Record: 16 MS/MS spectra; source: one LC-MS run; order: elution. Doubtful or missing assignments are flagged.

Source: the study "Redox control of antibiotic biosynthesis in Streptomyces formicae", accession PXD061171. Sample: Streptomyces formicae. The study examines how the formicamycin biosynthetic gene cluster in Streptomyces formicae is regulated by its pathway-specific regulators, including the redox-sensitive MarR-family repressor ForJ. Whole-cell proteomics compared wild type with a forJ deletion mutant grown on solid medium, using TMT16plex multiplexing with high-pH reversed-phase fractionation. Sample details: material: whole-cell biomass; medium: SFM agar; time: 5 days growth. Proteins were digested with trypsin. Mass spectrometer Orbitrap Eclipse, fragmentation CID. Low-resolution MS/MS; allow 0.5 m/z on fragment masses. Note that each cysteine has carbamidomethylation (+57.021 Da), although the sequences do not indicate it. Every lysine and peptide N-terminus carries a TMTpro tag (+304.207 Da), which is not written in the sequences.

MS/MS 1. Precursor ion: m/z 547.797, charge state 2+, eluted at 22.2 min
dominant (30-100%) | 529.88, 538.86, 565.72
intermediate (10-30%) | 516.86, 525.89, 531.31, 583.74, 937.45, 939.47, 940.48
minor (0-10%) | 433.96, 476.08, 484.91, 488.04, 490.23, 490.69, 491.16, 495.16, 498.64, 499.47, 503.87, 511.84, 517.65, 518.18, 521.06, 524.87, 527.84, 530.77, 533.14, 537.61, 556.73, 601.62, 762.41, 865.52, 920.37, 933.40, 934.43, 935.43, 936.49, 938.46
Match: GGGGAGTGTR
Estimated confidence: 90%
Explained intensity: 13%
Cleavages seen: 2 of 9
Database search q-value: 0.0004
Assignments: {"p-H2O++": 538.86, "b7": 762.41, "b9": 920.37}

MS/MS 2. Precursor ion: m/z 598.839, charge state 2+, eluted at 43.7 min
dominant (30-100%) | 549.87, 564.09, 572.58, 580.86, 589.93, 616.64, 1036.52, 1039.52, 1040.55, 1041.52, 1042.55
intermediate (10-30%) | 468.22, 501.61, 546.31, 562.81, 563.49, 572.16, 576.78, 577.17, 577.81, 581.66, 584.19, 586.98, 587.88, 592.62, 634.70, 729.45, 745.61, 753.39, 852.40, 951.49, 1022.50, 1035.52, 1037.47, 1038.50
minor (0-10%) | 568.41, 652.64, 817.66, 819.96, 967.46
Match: YGNNVVAR
Estimated confidence: 90%
Explained intensity: 20%
Cleavages seen: 5 of 7
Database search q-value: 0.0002
Assignments: {"b1": 468.22, "p-H2O++": 589.93, "y7": 729.45, "b4": 753.39, "b5": 852.40, "b6": 951.49, "b7": 1022.50}

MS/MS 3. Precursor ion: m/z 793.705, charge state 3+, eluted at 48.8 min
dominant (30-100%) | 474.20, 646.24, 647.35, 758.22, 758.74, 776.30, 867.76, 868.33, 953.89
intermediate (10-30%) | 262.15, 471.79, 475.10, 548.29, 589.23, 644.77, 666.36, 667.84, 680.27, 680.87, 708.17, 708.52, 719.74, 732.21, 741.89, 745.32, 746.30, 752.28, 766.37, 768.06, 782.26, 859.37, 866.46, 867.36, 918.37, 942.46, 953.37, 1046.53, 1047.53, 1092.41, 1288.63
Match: GGECPLQNQAM[+15.9949]QVGDPDSR
Estimated confidence: 99%
Explained intensity: 38%
Cleavages seen: 10 of 18
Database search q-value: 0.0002
Assignments: {"y2": 262.15, "y4": 474.20, "b3": 548.29, "y5": 589.23, "b9++": 644.77, "y6": 646.24, "b10++ or a4": 680.27, "b4": 708.17, "y7": 745.32, "b13++": 867.76, "b6": 918.37, "b15++": 953.89, "b7": 1046.53, "b9": 1288.63}

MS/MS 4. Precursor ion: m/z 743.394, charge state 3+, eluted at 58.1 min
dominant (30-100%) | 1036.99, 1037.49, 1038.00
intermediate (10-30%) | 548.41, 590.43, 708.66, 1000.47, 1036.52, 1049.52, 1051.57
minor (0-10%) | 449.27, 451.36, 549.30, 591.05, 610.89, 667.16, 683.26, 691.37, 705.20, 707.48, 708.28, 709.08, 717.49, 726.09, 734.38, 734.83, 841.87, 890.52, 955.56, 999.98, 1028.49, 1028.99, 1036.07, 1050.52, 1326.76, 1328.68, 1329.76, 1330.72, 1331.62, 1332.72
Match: CEIIGGDCRESVPK
Estimated confidence: 90%
Explained intensity: 17%
Cleavages seen: 5 of 13
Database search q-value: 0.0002
Assignments: {"y1": 451.36, "y2": 548.41, "y2 iso1": 549.30, "y7++": 590.43, "b3": 707.48, "y4-NH3": 717.49, "y4": 734.38, "b7": 1049.52, "b7 iso1": 1050.52}

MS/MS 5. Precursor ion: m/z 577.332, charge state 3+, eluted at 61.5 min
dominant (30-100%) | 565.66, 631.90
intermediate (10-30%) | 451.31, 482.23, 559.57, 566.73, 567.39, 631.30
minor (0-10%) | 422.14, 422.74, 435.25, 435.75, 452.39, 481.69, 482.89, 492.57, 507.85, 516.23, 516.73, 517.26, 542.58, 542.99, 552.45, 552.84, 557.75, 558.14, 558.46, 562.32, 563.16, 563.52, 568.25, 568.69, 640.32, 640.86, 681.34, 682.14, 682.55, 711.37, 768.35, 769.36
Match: VDAASLTSTEK
Estimated confidence: 90%
Explained intensity: 21%
Cleavages seen: 3 of 10
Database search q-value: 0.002
Assignments: {"y1": 451.31, "y1 iso1": 452.39, "b7++": 482.23, "b8-H2O++ or b8-NH3++": 516.73, "b10-H2O++": 631.30, "y3": 681.34, "y4": 768.35, "y4 iso1": 769.36}

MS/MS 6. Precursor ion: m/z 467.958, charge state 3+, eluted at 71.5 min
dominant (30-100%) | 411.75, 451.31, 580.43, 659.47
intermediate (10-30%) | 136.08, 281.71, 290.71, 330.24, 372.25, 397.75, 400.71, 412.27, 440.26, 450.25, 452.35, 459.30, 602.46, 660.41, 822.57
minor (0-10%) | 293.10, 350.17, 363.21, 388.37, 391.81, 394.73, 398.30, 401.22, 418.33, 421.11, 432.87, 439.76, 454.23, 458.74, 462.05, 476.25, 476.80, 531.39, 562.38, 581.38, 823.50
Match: ILAGYEK
Estimated confidence: 99%
Explained intensity: 75%
Cleavages seen: 6 of 6
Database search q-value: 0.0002
Assignments: {"immonium Y": 136.08, "y2++": 290.71, "b4++": 330.24, "y3++": 372.25, "y4-H2O++": 391.81, "y4++": 400.71, "b5++": 411.75, "b1": 418.33, "y1": 451.31, "y1 iso1": 452.35, "p-H2O+++": 462.05, "b6++": 476.25, "b2": 531.39, "y2-H2O": 562.38, "y2": 580.43, "y2 iso1": 581.38, "b3": 602.46, "b4": 659.47, "b4 iso1": 660.41, "b5": 822.57, "b5 iso1": 823.50}

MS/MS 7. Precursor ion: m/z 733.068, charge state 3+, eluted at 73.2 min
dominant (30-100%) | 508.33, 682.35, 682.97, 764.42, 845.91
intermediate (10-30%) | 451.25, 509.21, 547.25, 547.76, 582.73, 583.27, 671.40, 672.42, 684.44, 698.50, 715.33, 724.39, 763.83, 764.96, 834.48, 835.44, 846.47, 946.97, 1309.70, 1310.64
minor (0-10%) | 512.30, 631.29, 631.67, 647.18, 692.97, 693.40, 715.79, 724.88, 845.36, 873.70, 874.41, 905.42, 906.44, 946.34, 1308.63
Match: NAYGIQAAAQAYYGK
Estimated confidence: 90%
Explained intensity: 47%
Cleavages seen: 7 of 14
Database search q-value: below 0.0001
Assignments: {"y1": 451.25, "y2": 508.33, "y2 iso1": 509.21, "b8++": 547.25, "b9++": 583.27, "b10++": 647.18, "y3": 671.40, "y3 iso1": 672.42, "b11++": 682.35, "b4-NH3": 693.40, "b12++": 763.83, "y4": 834.48, "y4 iso1": 835.44, "b13++": 845.91, "b14++": 874.41, "y5": 905.42}

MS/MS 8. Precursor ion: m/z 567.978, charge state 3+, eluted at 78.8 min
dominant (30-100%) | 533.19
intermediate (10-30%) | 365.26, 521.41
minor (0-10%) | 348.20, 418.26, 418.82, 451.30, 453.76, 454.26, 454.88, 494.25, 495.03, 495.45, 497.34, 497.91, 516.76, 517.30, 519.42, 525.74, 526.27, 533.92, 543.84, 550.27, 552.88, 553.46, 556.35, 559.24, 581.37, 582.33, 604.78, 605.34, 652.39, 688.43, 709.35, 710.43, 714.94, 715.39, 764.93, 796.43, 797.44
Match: GIAAAFASGASGYVR
Estimated confidence: 90%
Explained intensity: 16%
Cleavages seen: 6 of 14
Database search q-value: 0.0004
Assignments: {"b7++": 453.76, "y4": 494.25, "y5": 581.37, "y5 iso1": 582.33, "y6": 652.39, "b5": 688.43, "y7": 709.35, "y7 iso1": 710.43, "y8": 796.43}

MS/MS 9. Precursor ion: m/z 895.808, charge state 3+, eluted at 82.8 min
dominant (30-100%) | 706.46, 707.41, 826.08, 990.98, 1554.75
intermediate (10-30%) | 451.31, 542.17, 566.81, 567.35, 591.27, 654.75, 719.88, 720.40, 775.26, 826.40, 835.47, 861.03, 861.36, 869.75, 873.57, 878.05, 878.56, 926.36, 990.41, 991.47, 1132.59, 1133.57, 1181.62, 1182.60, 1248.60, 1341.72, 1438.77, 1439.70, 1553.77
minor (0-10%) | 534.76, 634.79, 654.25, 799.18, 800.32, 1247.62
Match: YGLTEEAISGLDPEAEPSAK
Estimated confidence: 90%
Explained intensity: 58%
Cleavages seen: 9 of 19
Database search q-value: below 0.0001
Assignments: {"y1": 451.31, "b7++": 534.76, "y8++": 566.81, "y3-H2O or b8++": 591.27, "b9++": 634.79, "b10-H2O++": 654.25, "y4": 706.46, "y4 iso1": 707.41, "b11++": 719.88, "b13++": 826.08, "y5": 835.47, "b15++": 926.36, "b16++": 990.98, "y8": 1132.59, "b8": 1181.62, "b8 iso1": 1182.60, "y9": 1247.62, "b11": 1438.77, "b12": 1553.77}

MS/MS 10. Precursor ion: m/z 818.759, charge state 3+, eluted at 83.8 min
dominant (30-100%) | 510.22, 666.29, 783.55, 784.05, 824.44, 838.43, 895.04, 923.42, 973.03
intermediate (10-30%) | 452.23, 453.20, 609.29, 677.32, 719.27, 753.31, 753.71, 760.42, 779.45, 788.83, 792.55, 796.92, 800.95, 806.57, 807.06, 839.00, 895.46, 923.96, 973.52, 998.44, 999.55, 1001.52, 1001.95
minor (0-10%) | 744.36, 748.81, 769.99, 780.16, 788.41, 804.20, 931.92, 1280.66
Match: FGPAM[+15.9949]PPGVTTEAVLGVGYDR
Estimated confidence: 99%
Explained intensity: 55%
Cleavages seen: 12 of 20
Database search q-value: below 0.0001
Assignments: {"b1": 452.23, "y3": 453.20, "y4": 510.22, "y5": 609.29, "y6": 666.29, "b4": 677.32, "y14++": 719.27, "b12-H2O++": 744.36, "b12++": 753.31, "y7": 779.45, "b13++": 788.83, "y16-H2O++": 807.06, "b5": 824.44, "b14++": 838.43, "b15++": 895.04, "b16++": 923.42, "b17++": 973.03, "y20++": 1001.95, "y12": 1280.66}

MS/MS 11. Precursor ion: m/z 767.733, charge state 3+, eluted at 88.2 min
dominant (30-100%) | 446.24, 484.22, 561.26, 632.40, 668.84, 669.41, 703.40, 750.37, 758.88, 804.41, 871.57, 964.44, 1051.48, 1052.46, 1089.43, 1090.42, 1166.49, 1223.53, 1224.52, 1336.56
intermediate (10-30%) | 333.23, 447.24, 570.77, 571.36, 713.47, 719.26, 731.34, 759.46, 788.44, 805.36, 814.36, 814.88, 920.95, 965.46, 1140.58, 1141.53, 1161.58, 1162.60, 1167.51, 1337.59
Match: AYAPYSGFPVGAAALVDDGR
Estimated confidence: 60%
Assignments: {"y5": 561.26, "y12++": 570.77, "b14++": 814.88, "b16++": 920.95, "y12": 1140.58, "b8": 1161.58}

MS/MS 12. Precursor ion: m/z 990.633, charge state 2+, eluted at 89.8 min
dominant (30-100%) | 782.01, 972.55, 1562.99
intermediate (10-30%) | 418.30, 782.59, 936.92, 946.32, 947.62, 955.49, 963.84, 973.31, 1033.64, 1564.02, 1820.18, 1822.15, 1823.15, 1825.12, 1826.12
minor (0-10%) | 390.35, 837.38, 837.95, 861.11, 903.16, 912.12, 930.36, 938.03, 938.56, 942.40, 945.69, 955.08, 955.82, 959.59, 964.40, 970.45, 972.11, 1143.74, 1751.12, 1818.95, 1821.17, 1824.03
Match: LPKPVYVLSSIR
Estimated confidence: 90%
Explained intensity: 42%
Cleavages seen: 3 of 11
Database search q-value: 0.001
Assignments: {"a1": 390.35, "b1": 418.30, "y11++": 782.01, "y7": 837.38, "b3": 947.62, "y9": 1033.64, "b5": 1143.74, "y11": 1562.99, "y11 iso1": 1564.02}

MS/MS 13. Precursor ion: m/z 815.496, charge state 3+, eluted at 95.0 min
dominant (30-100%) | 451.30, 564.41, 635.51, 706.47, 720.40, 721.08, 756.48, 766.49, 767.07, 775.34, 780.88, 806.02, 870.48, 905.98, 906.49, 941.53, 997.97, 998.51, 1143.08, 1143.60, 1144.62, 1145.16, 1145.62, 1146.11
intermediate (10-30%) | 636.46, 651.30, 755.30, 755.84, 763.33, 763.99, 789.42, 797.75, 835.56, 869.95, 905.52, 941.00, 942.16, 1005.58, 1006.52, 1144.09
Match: LIGRPTTPLADAVEAALK
Estimated confidence: 90%
Explained intensity: 39%
Cleavages seen: 7 of 17
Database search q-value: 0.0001
Assignments: {"y1": 451.30, "y2": 564.41, "y3": 635.51, "y3 iso1": 636.46, "y4": 706.47, "b11++": 720.40, "b12++": 755.84, "y5": 835.56, "b14++": 870.48, "b15++": 905.98, "b16++": 941.53, "b17++": 997.97, "y7": 1005.58}

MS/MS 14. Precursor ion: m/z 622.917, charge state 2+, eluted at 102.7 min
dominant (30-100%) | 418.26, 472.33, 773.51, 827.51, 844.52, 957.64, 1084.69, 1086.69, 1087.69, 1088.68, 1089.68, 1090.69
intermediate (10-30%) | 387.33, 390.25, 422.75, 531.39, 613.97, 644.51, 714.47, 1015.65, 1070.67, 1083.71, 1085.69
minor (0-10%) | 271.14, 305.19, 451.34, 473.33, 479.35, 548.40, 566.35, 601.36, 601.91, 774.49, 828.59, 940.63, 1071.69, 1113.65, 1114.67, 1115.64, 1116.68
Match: ILIEALLR
Estimated confidence: 99%
Explained intensity: 45%
Cleavages seen: 7 of 7
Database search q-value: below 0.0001
Assignments: {"y2-NH3": 271.14, "a1": 390.25, "b1": 418.26, "y4": 472.33, "y4 iso1": 473.33, "b2": 531.39, "y5": 601.36, "p-H2O++": 613.97, "b3": 644.51, "y6": 714.47, "b4": 773.51, "b4 iso1": 774.49, "y7": 827.51, "y7 iso1": 828.59, "b5": 844.52, "b6-NH3": 940.63, "b6": 957.64, "b7": 1070.67, "b7 iso1": 1071.69}

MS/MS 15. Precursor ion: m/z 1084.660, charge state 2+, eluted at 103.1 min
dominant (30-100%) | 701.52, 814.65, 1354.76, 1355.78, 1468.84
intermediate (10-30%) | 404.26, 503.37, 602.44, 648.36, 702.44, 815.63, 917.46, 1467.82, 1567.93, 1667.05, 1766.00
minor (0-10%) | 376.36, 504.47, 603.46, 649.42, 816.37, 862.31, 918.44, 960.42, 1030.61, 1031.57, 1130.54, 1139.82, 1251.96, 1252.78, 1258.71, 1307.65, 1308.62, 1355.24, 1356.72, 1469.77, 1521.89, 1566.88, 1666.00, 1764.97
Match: VVVVLPGAVLPGDFAIAAR
Estimated confidence: 90%
Explained intensity: 53%
Cleavages seen: 8 of 18
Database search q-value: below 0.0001
Assignments: {"a1": 376.36, "b1": 404.26, "b2": 503.37, "b2 iso1": 504.47, "b3": 602.44, "b3 iso1": 603.46, "y6": 648.36, "y6 iso1": 649.42, "b4": 701.52, "b4 iso1": 702.44, "b5": 814.65, "b5 iso1": 815.63, "y9": 917.46, "y10": 1030.61, "b10": 1251.96, "b10 iso1": 1252.78, "y14": 1354.76, "y15": 1467.82, "y16": 1566.88, "y17": 1666.00, "y18": 1764.97}

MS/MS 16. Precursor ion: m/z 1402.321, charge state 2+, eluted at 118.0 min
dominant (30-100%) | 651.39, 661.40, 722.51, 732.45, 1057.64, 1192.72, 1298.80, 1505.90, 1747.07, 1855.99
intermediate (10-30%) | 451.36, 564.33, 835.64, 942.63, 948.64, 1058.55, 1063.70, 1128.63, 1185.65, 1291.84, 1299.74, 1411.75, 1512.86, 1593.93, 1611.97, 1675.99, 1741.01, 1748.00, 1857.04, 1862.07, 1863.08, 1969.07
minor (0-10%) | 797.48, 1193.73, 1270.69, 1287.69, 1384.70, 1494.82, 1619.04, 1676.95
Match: LGADAPLDAGILTVEDIIASIK
Estimated confidence: 99%
Explained intensity: 97%
Cleavages seen: 17 of 21
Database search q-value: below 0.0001
Assignments: {"y1": 451.36, "y2": 564.33, "y3": 651.39, "b4": 661.40, "y4": 722.51, "b5": 732.45, "y5": 835.64, "b7": 942.63, "y6": 948.64, "b8": 1057.64, "b8 iso1": 1058.55, "y7": 1063.70, "b9": 1128.63, "b10": 1185.65, "y8": 1192.72, "a11": 1270.69, "y9": 1291.84, "b11": 1298.80, "b11 iso1": 1299.74, "b12": 1411.75, "b13-H2O": 1494.82, "y11": 1505.90, "b13": 1512.86, "b14-H2O": 1593.93, "b14": 1611.97, "y12": 1619.04, "y13": 1675.99, "y13 iso1": 1676.95, "b15": 1741.01, "y14": 1747.07, "y14 iso1": 1748.00, "b16": 1855.99, "b16 iso1": 1857.04, "y15": 1862.07, "y15 iso1": 1863.08, "b17": 1969.07}